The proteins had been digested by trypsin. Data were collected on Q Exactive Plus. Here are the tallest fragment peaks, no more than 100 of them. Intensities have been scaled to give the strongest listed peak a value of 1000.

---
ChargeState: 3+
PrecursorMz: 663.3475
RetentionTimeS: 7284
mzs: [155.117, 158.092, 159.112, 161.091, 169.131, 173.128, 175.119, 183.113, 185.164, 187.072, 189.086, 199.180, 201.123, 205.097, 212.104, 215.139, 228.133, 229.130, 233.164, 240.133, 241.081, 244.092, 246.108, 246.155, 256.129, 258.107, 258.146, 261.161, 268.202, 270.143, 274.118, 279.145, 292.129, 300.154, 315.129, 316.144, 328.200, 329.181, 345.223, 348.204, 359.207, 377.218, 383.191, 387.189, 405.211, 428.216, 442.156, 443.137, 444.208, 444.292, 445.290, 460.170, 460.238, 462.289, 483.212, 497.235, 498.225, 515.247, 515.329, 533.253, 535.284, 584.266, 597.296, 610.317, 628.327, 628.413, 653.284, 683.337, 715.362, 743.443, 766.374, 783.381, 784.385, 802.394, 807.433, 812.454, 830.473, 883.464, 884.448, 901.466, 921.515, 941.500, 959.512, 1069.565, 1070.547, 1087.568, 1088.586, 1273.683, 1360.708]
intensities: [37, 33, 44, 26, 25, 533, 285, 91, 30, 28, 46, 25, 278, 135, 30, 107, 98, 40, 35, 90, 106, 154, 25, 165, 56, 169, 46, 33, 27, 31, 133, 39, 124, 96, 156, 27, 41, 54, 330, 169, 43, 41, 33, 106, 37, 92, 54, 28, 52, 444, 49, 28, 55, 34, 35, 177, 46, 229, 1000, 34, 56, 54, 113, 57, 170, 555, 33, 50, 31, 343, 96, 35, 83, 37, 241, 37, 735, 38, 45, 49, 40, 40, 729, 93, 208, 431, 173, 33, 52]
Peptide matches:
1) TVQDALSSVQESDIAVVAR | 0.99
Calculated mass: 1987.0222 Da; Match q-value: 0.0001; Observed mass: 1987.021 Da; Residues the ladder does not order: T1-V2
Annotated peaks: y(1)-NH3 (158.092), a(2) (173.128), y(1) (175.119), b(2)-H2O (183.113), internal DA (187.072), b(2) (201.123), internal VQ (228.133), y(2)-NH3 (229.130), internal QD (244.092), y(2) (246.155), internal QE (258.107), internal DAL (300.154), internal QDA (315.129), y(3)-NH3 (328.200), b(3) (329.181), y(3) (345.223), internal DALS (387.189), internal QDAL (428.216), b(4) (444.208), y(4) (444.292), internal QESD (460.170), b(5)-H2O (497.235), b(5) (515.247), y(5) (515.329), y(10)-H2O 2+ (535.284), b(6)-H2O (610.317), b(6) (628.327), y(6) (628.413), b(7) (715.362), y(7) (743.443), b(8)-H2O (784.385), b(8) (802.394), y(8)-H2O (812.454), y(8) (830.473), b(9) (901.466), y(9)-H2O (941.500), y(9) (959.512), y(10)-H2O (1069.565), y(10)-NH3 (1070.547), y(10) (1087.568), y(12) (1273.683), y(13) (1360.708)